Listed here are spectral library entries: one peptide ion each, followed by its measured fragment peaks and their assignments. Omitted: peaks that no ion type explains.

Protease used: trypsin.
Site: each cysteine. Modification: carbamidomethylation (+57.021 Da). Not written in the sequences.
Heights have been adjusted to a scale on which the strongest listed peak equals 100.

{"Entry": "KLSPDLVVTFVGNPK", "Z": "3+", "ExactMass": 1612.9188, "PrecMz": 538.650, "peak_mz": [84.080, 120.077, 226.157, 242.177, 244.161, 300.120, 304.169, 312.186, 326.171, 329.217, 341.192, 358.198, 398.200, 415.227, 425.235, 514.304, 541.300, 654.364, 661.382, 735.462, 753.462, 762.416], "rel": [66, 83, 27, 38, 100, 66, 22, 23, 50, 33, 28, 27, 50, 61, 22, 78, 60, 23, 63, 29, 38, 78], "assignment": ["imm K-NH3", "imm F", "y2-H2O", "b2", "y2", "int SPD", "int FVG", "b3-NH3", "int PDL", "b3", "y3-NH3", "y3", "y4-NH3", "y4", "int PDLV", "y5", "b5", "b6", "y6", "b7-H2O", "b7", "y7"]}
Posterior probability: 0.99